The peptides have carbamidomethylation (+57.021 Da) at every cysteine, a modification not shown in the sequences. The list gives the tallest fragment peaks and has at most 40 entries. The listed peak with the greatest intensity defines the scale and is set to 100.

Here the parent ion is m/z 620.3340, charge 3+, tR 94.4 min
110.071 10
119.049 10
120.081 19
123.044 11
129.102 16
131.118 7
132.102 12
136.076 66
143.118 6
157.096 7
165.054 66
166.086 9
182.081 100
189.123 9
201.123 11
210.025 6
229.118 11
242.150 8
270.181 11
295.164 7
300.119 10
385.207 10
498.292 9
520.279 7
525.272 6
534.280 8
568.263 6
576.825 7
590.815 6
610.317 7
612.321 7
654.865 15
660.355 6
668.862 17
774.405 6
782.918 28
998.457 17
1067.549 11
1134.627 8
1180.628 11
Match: DTTIHGKNTVIGVLDIY
How sure: very likely
Calculated monoisotopic mass: 1857.9836 Da
Explained intensity: 62%
Precursor neutral mass: 1857.980 Da
Order taken from the database: D1-H5, G6-V10, G12-V13, L14-D15
Explained peaks: 182.081 y1 +Y, 295.164 y2 +I, 568.263 b5, 1067.549 b10, 534.280 b10^2, 1180.628 b11 +I, 590.815 b11^2, 668.862 b13^2 +GV, 782.918 b15^2 +LD, 300.119 b3-H2O, 525.272 b10-H2O^2, 610.317 b12-H2O^2, 660.355 b13-NH3^2, 774.405 b15-NH3^2, 129.102 int. GV-CO, 157.096 int. GV, 201.123 int. TV, 229.118 int. LD, 270.181 int. VIG, 385.207 int. GVLD, 110.071 imm(H), 136.076 imm(Y)

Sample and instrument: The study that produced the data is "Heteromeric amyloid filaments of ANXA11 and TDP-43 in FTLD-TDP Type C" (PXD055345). Sample origin: Homo sapiens. Experimental condition: material: prefrontal cortex, sarkosyl-insoluble filament extract; clinical group: FTLD-TDP type C; extract: sarkosyl-insoluble, chymotrypsin digest; fraction: 1. Peptides were produced with chymotrypsin as the protease. Fragmentation: HCD; instrument: Q Exactive Plus.